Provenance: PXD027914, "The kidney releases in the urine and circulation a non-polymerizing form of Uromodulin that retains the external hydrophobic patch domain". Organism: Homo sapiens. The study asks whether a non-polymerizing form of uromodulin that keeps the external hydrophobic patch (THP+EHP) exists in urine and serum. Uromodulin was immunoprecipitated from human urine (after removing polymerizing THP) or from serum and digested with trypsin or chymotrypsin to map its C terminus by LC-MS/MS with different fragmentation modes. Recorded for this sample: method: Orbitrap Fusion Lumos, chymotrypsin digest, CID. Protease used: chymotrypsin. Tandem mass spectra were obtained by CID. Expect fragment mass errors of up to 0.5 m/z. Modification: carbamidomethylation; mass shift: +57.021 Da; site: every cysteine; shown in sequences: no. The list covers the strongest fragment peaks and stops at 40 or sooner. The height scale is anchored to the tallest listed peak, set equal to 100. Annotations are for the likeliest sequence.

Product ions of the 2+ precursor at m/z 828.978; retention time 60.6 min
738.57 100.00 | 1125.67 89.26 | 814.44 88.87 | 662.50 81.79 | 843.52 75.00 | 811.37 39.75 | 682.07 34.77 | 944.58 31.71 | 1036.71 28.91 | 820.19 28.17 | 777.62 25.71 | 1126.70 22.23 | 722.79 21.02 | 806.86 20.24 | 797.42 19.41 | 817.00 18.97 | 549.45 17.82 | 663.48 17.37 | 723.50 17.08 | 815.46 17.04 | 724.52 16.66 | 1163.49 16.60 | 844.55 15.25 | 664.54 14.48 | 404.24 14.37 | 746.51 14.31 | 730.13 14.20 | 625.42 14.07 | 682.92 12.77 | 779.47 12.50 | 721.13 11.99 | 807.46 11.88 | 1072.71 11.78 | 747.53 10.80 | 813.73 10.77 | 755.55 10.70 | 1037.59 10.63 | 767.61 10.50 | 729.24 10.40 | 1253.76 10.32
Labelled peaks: {"404.24": "b(3)", "625.42": "b(11)^2", "682.07": "b(12)^2", "738.57": "b(13)^2", "746.51": "y(6)", "755.55": "y(13)^2", "797.42": "b(7)-17", "814.44": "b(7)", "815.46": "b(7) iso1", "820.19": "precursor-18^2", "843.52": "y(7)", "844.55": "y(7) iso1", "1125.67": "y(10)", "1126.70": "y(10) iso1", "1253.76": "y(11)"}
Suggested sequence: FQQKPGQPPKLLIY
ID confidence: 0.99
Chemical formula: C80H125N19O19
Bonds covered: 8 of 13
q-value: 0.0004
Precursor neutral mass: 1655.941 Da
Order not shown by the fragments: P5-Q7, P9-L11